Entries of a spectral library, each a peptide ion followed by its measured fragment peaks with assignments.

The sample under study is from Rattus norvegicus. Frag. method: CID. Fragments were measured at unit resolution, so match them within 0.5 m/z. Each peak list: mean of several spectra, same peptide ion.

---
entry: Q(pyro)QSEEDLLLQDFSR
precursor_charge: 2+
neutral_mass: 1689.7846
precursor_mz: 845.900
mz_array: [175.13,199.10,217.13,240.17,259.13,262.20,309.13,310.17,327.20,328.17,340.23,346.17,347.20,356.20,358.23,361.27,374.20,409.23,410.20,421.23,428.20,438.20,443.20,456.20,461.20,471.37,487.30,489.40,506.33,524.30,538.37,549.30,550.33,556.33,567.27,574.33,585.27,634.33,635.33,647.37,652.33,664.33,669.37,682.33,687.40,700.37,748.53,765.53,785.47,795.47,813.47,861.67,878.63,908.53,926.57,991.73,1039.67,1106.77,1235.83]
intensity_array: [16,39,36,26,21,48,27,13,53,37,12,68,21,20,12,42,33,115,20,18,21,137,65,147,111,13,16,12,13,275,10,23,18,42,71,35,165,43,49,31,562,64,39,152,32,619,39,999,41,97,443,34,712,41,192,254,43,450,329]
ann: [null,null,null,"b_2",null,"y_2","b_3-H2O",null,"b_3",null,null,null,null,null,null,null,null,"y_3","y_3 M+1",null,"a_4","b_4-H2O",null,"b_4",null,null,null,null,null,"y_4",null,null,null,null,"b_5-H2O",null,"b_5","y_5-H2O","y_5-NH3",null,"y_5",null,null,"b_6-H2O",null,"b_6","y_6-NH3","y_6","a_7","b_7-H2O","b_7","y_7-NH3","y_7","b_8-H2O","b_8","y_8","b_9","y_9","y_10"]
Chance of being right: 0.99

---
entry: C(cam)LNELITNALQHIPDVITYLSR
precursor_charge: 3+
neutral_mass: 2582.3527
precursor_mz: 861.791
mz_array: [183.13,226.13,229.13,244.13,246.17,248.13,251.17,257.13,274.13,276.17,287.17,329.23,340.20,357.23,370.17,371.17,375.30,379.27,385.23,388.23,400.30,425.30,426.23,470.33,500.27,513.33,517.27,522.33,532.33,535.37,539.33,585.37,602.40,612.30,613.33,630.37,639.40,642.40,657.40,665.43,677.40,695.43,704.40,726.40,743.43,746.97,752.53,778.53,813.53,870.53,891.57,921.07,968.67,977.60,1034.17,1063.67,1098.67,1147.20,1155.70,1176.80,1313.80]
intensity_array: [17,12,25,37,247,18,17,14,142,10,17,10,11,71,13,19,16,28,16,95,30,13,14,25,55,16,148,15,23,11,21,43,42,18,53,89,60,10,38,54,29,42,72,34,46,43,68,149,60,109,99,557,47,592,425,999,243,137,741,122,128]
ann: [null,null,null,"y_2-H2O","a_2",null,null,null,"b_2",null,null,null,null,"y_3-H2O",null,null,"y_3",null,null,"b_3",null,null,null,null,"b_4-NH3",null,"b_4",null,"y_9(2+)",null,null,null,"a_5",null,"b_5-NH3","b_5","y_5",null,"y_11(2+)",null,null,"b_12-H2O(2+)","b_12(2+)","b_6-NH3","b_6",null,"y_6",null,"y_14(2+)","y_15(2+)",null,"y_16(2+)","y_17-H2O(2+)","y_17(2+)","y_18(2+)","y_9","y_19(2+)",null,"y_20(2+)","y_10","y_11"]
Chance of being right: 0.99

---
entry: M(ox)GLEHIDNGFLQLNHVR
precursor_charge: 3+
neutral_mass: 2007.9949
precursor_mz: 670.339
mz_array: [175.13,177.07,185.17,201.17,205.07,206.13,213.17,214.13,223.20,228.13,242.13,243.17,249.13,251.17,261.17,263.13,274.20,284.17,311.17,318.13,319.17,319.67,328.20,334.13,343.17,351.17,369.23,374.67,375.17,383.70,389.20,401.20,411.20,419.23,422.73,440.23,447.17,460.17,492.20,508.27,513.73,525.27,530.17,543.20,551.77,557.20,584.27,599.30,638.33,649.33,656.77,686.33,697.33,749.33,766.37,781.87,846.43,879.47,983.37,1130.40]
intensity_array: [57,14,67,18,61,15,40,30,35,27,80,16,34,50,19,25,90,16,33,124,85,89,23,16,27,14,14,70,159,126,38,13,168,31,54,284,87,73,234,65,99,562,19,177,461,172,140,141,999,680,206,154,113,199,965,581,480,662,544,805]
ann: ["y_1","a_2",null,null,"b_2",null,null,null,null,null,null,null,null,null,null,"y_4(2+)","y_2",null,null,"b_3",null,"y_5(2+)",null,null,"y_8(3+)",null,null,null,null,"y_6(2+)",null,null,"y_3","a_4",null,"y_7(2+)","b_4",null,"b_9(2+)","y_4-NH3","y_8(2+)","y_4",null,null,null,"b_10-NH3(2+) or b_10-H2O(2+)","b_5","y_10(2+)","y_5",null,"y_11(2+)","b_12(2+)","b_6","y_6-NH3","y_6","y_13(2+)","y_14(2+)","y_7","b_9","b_10"]
Chance of being right: 0.99

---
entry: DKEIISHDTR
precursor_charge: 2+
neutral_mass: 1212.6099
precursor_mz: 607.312
mz_array: [129.10,175.13,187.07,195.10,197.13,199.07,209.13,212.07,213.13,215.13,226.13,227.13,229.13,230.10,239.13,240.13,243.13,244.13,246.17,249.13,252.13,276.17,279.13,282.13,283.17,284.13,286.17,292.17,294.17,302.13,306.13,322.20,339.17,346.23,355.17,357.23,365.17,373.17,378.17,382.17,399.20,405.23,409.13,412.17,430.27,434.17,435.20,453.23,486.27,512.30,527.27,528.27,573.27,599.33,609.33,615.30,673.33,686.40,728.40,805.43,823.43,841.43,938.47,970.47]
intensity_array: [21,40,21,21,19,27,48,23,26,59,142,50,26,48,46,35,42,134,26,38,18,761,31,19,19,45,30,26,52,20,18,47,52,27,193,33,36,321,29,50,72,23,36,29,41,24,48,67,242,74,67,188,84,178,999,698,130,73,970,92,181,707,401,654]
ann: [null,"y_1",null,null,null,null,null,null,null,null,"b_2-H2O",null,null,null,null,null,null,"b_2",null,null,null,"y_2",null,null,null,null,null,null,null,null,null,null,null,null,"b_3-H2O",null,null,"b_3",null,null,null,null,null,null,null,null,null,null,"b_4",null,null,"y_4",null,"b_5",null,"y_5",null,"b_6","y_6","b_7-H2O","b_7","y_7","b_8","y_8"]
Chance of being right: 0.99